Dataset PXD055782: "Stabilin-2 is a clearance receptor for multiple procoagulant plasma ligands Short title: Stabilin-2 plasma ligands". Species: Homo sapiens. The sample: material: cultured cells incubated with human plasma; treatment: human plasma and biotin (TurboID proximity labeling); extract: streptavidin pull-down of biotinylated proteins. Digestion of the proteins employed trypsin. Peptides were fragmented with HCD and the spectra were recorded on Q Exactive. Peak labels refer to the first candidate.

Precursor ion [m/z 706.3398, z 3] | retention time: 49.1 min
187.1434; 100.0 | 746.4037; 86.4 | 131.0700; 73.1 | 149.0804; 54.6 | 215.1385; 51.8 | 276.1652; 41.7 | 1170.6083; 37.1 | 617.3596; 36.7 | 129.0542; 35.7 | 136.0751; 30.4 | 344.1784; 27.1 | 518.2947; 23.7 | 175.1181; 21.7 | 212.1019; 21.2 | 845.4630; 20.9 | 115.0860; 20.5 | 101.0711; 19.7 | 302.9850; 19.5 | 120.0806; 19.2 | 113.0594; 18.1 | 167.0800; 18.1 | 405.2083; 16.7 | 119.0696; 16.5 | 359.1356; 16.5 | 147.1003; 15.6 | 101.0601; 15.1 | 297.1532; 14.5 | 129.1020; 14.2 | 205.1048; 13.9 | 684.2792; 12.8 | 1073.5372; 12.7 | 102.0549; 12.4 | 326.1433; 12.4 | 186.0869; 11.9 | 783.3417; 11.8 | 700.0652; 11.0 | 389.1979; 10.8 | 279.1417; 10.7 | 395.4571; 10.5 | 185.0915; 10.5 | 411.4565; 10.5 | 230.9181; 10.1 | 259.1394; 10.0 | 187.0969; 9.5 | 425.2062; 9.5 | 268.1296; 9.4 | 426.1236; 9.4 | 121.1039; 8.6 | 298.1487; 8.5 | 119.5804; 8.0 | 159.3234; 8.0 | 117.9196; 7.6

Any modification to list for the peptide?
Yes. To report: carbamidomethylation on C7.

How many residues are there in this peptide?
18 residues long.

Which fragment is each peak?
mz,ion
175.1181,y1
276.1652,y2
405.2083,y3
518.2947,y4
617.3596,y5
746.4037,y6
845.4630,y7
1170.6083,y10
215.1385,b2
344.1784,b3
259.1394,y2-NH3
187.1434,a2
212.1019,internal-NP
326.1433,internal-PNN
359.1356,internal-PC[Carbamidomethyl]T
684.2792,internal-PC[Carbamidomethyl]TPNN
102.0549,E immonium

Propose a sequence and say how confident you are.
TLEMNPC[Carbamidomethyl]TPNNVEVLETR
Chance of being right: 99%

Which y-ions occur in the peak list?
y1, y2, y3, y4, y5, y6, y7 and y10.

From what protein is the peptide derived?
Leukemia inhibitory factor receptor (LIFR, P42702), residues 897 to 914.